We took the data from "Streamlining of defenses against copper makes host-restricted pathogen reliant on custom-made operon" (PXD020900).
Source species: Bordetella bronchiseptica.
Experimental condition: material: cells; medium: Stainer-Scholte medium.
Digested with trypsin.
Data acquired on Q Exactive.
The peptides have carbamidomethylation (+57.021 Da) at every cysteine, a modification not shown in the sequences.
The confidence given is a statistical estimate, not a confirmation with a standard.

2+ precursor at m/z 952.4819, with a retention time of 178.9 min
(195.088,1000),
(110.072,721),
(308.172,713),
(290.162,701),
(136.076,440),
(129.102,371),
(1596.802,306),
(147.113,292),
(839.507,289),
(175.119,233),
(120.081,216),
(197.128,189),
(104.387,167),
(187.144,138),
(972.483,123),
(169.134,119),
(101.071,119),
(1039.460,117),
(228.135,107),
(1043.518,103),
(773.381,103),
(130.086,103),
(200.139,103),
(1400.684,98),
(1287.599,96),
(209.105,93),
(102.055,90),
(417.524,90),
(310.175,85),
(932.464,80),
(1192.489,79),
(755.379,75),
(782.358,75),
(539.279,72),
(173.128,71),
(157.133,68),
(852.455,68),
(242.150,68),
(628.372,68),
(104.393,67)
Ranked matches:
  HGLPVIEDAAQSFGATYK [secure, 99%]
Calculated monoisotopic mass: 1902.9476 Da | Mass error: +0.9 ppm | Intensity explained: 76% | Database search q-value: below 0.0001
Explained peaks: 147.113 [y1] | 310.175 [y2] | 539.279 [y5] | 773.381 [y7] | 972.483 [y9] | 1043.518 [y10] | 1287.599 [y12] | 1400.684 [y13] | 1596.802 [y15] | 195.088 [b2] | 308.172 [b3] | 129.102 [y1-H2O] | 130.086 [y1-NH3] | 755.379 [y7-H2O] | 290.162 [b3-H2O] | 169.134 [int PV-CO] | 197.128 [int PV] | 101.071 [imm. Q] | 102.055 [imm. E] | 110.072 [imm. H] | 120.081 [imm. F] | 136.076 [imm. Y]